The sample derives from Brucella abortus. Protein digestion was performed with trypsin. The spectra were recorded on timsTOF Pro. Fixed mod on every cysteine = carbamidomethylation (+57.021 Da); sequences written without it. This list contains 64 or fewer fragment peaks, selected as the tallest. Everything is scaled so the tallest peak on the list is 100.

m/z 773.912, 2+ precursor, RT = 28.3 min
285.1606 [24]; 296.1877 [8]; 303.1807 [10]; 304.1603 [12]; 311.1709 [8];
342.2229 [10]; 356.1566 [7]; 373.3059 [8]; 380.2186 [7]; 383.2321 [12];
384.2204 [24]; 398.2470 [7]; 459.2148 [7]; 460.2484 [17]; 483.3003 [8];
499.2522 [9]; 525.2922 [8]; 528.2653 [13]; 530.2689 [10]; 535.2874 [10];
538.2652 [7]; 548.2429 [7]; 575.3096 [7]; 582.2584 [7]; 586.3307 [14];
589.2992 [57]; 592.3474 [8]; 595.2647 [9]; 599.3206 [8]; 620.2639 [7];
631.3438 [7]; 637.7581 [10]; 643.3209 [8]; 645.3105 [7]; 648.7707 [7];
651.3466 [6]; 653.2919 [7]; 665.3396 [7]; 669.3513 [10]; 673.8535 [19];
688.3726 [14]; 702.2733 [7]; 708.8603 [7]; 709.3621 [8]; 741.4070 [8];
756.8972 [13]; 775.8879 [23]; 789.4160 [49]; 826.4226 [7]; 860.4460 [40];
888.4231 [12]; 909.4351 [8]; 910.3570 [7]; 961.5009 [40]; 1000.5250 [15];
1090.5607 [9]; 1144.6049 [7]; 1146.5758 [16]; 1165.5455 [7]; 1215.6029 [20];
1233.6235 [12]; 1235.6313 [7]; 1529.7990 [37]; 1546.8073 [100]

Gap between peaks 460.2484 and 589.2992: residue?
The observed gap, 129.0508, agrees with the residue mass of glutamate (E), 129.0426.

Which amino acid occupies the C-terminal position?
Arginine (R)

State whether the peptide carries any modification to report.
No, there is none to report.

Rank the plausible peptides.
ISLSGQTATVEGVER
Match confidence: 99%
Other contenders: none in contention

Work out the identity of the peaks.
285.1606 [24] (n/a); 296.1877 [8] (n/a); 303.1807 [10] (n/a); 304.1603 [12] (y2); 311.1709 [8] (n/a);
342.2229 [10] (n/a); 356.1566 [7] (n/a); 373.3059 [8] (n/a); 380.2186 [7] (n/a); 383.2321 [12] (b4-H2O);
384.2204 [24] (n/a); 398.2470 [7] (n/a); 459.2148 [7] (n/a); 460.2484 [17] (y4); 483.3003 [8] (n/a);
499.2522 [9] (n/a); 525.2922 [8] (n/a); 528.2653 [13] (n/a); 530.2689 [10] (n/a); 535.2874 [10] (n/a);
538.2652 [7] (n/a); 548.2429 [7] (n/a); 575.3096 [7] (n/a); 582.2584 [7] (n/a); 586.3307 [14] (b6);
589.2992 [57] (y5); 592.3474 [8] (n/a); 595.2647 [9] (n/a); 599.3206 [8] (n/a); 620.2639 [7] (n/a);
631.3438 [7] (n/a); 637.7581 [10] (n/a); 643.3209 [8] (n/a); 645.3105 [7] (n/a); 648.7707 [7] (n/a);
651.3466 [6] (n/a); 653.2919 [7] (n/a); 665.3396 [7] (y13-NH3++); 669.3513 [10] (b7-H2O); 673.8535 [19] (y13++);
688.3726 [14] (y6); 702.2733 [7] (n/a); 708.8603 [7] (y14-NH3++); 709.3621 [8] (y14-NH3++ isotope); 741.4070 [8] (n/a);
756.8972 [13] (n/a); 775.8879 [23] (n/a); 789.4160 [49] (y7); 826.4226 [7] (n/a); 860.4460 [40] (y8);
888.4231 [12] (n/a); 909.4351 [8] (n/a); 910.3570 [7] (n/a); 961.5009 [40] (y9); 1000.5250 [15] (n/a);
1090.5607 [9] (n/a); 1144.6049 [7] (b12); 1146.5758 [16] (y11); 1165.5455 [7] (n/a); 1215.6029 [20] (y12-H2O);
1233.6235 [12] (y12); 1235.6313 [7] (n/a); 1529.7990 [37] (n/a); 1546.8073 [100] (n/a)

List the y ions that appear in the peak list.
y2, y4, y5, y6, y7, y8, y9, y11, y12 and y13.

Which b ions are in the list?
b6 and b12.

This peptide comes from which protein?
UDP-N-acetylglucosamine 1-carboxyvinyltransferase (murA, Q57F97), residues 356 to 370.

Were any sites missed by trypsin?
No missed sites.